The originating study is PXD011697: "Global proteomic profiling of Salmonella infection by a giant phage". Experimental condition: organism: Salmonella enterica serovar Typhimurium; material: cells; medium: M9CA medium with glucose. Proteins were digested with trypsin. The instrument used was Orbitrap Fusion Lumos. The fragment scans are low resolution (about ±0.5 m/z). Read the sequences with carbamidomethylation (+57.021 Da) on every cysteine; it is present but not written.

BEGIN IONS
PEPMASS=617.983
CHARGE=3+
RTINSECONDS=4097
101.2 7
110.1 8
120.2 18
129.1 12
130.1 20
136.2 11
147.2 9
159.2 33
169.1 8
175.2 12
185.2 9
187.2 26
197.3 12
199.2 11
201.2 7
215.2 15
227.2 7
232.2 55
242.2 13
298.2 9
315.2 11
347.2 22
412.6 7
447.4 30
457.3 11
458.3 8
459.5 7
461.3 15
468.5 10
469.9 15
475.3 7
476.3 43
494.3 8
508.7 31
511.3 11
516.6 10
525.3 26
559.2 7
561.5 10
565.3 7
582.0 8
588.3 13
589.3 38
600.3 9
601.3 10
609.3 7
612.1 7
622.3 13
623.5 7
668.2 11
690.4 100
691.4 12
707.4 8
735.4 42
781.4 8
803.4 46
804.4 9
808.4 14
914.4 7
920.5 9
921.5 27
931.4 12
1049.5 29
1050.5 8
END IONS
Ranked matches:
1. LQGHEGLWQITIEN[Deamidated]GR, about even, 50%
2. LQGHEGLWQLTIEN[Deamidated]GR, about even, 50%
I/L variants: identical fragment masses.
Neutral mass: 1850.927 Da
Interpreted peaks, taking the likeliest candidate: 175.2: y1 | 232.2: y2 | 347.2: y3 | 476.3: y4 | 589.3: y5 | 690.4: y6 | 803.4: y7 | 931.4: y8 | 559.2: y9(2+) | 242.2: b2 | 565.3: b5 | 622.3: b6 | 735.4: b7 | 921.5: b8 | 461.3: b8(2+) | 1049.5: b9 | 525.3: b9(2+) | 582.0: b10(2+) | 914.4: y8-NH3 | 457.3: y8-H2O(2+) | 707.4: a7 | 612.1: p-H2O(3+) | 110.1: Imm-H | 159.2: Imm-W | 691.4: y6 M+1 | 804.4: y7 M+1 | 1050.5: b9 M+1